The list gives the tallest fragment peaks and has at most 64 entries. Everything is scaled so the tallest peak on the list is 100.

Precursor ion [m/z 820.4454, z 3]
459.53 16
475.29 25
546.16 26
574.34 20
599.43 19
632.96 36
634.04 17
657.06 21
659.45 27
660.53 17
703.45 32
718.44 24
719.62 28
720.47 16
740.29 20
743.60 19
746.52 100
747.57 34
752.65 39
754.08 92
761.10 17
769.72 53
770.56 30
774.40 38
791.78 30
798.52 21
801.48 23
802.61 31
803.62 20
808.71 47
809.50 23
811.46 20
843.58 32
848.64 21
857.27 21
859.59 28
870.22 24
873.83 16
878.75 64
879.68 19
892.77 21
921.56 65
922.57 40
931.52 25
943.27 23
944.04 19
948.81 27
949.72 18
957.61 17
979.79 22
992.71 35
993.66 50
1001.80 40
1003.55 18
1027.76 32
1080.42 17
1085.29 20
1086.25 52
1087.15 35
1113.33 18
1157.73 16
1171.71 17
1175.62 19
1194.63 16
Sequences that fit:
- VSVLTVDELNTLGDGSISISAVAAK [99%]
Chemical formula: C106H183N27O39
Theoretical neutral mass: 2458.3166 Da
Error: -0.9 ppm
Share of listed intensity explained: 28%
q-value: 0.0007
Observed mass: 2458.314 Da
Residues the ladder does not order: V1-V6, N10-T11, G13-D14, G15-S16, A21-V22, A23-K25
Annotated peaks:
459.53 16 y5
475.29 25 n/a
546.16 26 n/a
574.34 20 n/a
599.43 19 b6
632.96 36 n/a
634.04 17 n/a
657.06 21 n/a
659.45 27 y7
660.53 17 n/a
703.45 32 n/a
718.44 24 n/a
719.62 28 n/a
720.47 16 n/a
740.29 20 n/a
743.60 19 n/a
746.52 100 y8
747.57 34 y8+i
752.65 39 y16^2
754.08 92 n/a
761.10 17 n/a
769.72 53 n/a
770.56 30 n/a
774.40 38 n/a
791.78 30 n/a
798.52 21 n/a
801.48 23 n/a
802.61 31 n/a
803.62 20 n/a
808.71 47 n/a
809.50 23 n/a
811.46 20 n/a
843.58 32 b8
848.64 21 b17-H2O^2
857.27 21 n/a
859.59 28 y9
870.22 24 n/a
873.83 16 y18^2
878.75 64 n/a
879.68 19 n/a
892.77 21 n/a
921.56 65 n/a
922.57 40 n/a
931.52 25 n/a
943.27 23 n/a
944.04 19 n/a
948.81 27 b19-H2O^2
949.72 18 n/a
957.61 17 b19^2
979.79 22 n/a
992.71 35 n/a
993.66 50 n/a
1001.80 40 n/a
1003.55 18 y11
1027.76 32 b21-H2O^2
1080.42 17 n/a
1085.29 20 n/a
1086.25 52 b22^2
1087.15 35 n/a
1113.33 18 n/a
1157.73 16 n/a
1171.71 17 b11
1175.62 19 y13
1194.63 16 n/a

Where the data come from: Species in the dataset: Bathymodiolus thermophilus and Bathymodiolus azoricus. The proteins were cleaved with trypsin. The fragment scans are low resolution (about ±0.5 m/z).